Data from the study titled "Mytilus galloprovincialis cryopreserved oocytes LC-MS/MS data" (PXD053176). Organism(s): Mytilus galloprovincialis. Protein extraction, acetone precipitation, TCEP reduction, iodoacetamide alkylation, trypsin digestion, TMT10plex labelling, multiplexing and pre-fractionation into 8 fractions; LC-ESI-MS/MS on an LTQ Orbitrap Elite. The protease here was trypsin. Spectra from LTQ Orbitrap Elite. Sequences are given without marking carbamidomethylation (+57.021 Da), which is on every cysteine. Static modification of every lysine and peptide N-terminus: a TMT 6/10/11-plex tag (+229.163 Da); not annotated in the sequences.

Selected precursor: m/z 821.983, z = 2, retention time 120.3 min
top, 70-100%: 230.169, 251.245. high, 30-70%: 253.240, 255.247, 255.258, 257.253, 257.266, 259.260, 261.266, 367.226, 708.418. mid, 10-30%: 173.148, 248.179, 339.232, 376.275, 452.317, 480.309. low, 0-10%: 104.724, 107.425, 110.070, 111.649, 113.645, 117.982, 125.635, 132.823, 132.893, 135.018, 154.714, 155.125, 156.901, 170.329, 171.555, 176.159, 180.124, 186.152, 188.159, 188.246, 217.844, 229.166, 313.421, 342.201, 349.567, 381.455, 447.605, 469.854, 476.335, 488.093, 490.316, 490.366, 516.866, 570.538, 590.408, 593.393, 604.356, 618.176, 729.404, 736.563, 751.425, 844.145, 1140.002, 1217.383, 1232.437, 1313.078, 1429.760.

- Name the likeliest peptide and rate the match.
  HILDIAFNNK
Estimated confidence: 99%

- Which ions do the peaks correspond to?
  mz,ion
110.070,imm. H
230.169,cleaved tag
339.232,a1+
342.201,internal ILD
367.226,b1+
376.275,y1+
452.317,a2+
480.309,b2+
490.316,y2+
593.393,b3+
604.356,y3+
708.418,b4+
751.425,y4+

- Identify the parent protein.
  Vitellogenin domain-containing protein (MGAL_10B060088, A0A8B6F476), residues 2373 to 2382.

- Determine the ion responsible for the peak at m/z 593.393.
  The peak at m/z 593.393 comes from b3+, that is, the first 3 residues (HIL), charge 1+.